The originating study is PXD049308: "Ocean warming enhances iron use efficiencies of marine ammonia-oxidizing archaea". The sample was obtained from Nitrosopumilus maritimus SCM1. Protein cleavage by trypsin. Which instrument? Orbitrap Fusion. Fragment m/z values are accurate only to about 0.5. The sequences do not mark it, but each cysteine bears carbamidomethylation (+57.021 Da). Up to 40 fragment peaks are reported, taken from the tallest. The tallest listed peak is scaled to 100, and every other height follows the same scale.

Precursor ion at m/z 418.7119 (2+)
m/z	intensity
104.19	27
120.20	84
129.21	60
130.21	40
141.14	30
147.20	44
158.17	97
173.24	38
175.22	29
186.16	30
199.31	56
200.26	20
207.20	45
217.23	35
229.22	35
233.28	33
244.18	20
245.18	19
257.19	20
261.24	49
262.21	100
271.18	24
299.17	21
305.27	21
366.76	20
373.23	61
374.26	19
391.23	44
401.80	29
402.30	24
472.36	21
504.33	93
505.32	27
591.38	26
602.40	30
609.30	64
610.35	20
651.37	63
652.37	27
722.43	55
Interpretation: NAFLEDK
Confidence: secure, 99%
Formula: C37H57N9O13; Theoretical neutral mass: 835.4076 Da; Error: +2.0 ppm; Bond coverage: 6 of 6; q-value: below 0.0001; Source protein: Uncharacterized protein (Nmar_1044, A9A3K8); Location: 35-41; Taxon: Nitrosopumilus maritimus; Precursor neutral mass: 835.409 Da; Residues whose order the peaks leave open: none
Assigned peaks: y2 (262.21); a2 (158.17); y4 (504.33); imm(F) (120.20); y5 (651.37); y1-18 (129.21); y6 (722.43); y1 (147.20); y3 (391.23); b2 (186.16); y5 iso1 (652.37); y4 iso1 (505.32); a3 (305.27); y2-18 (244.18)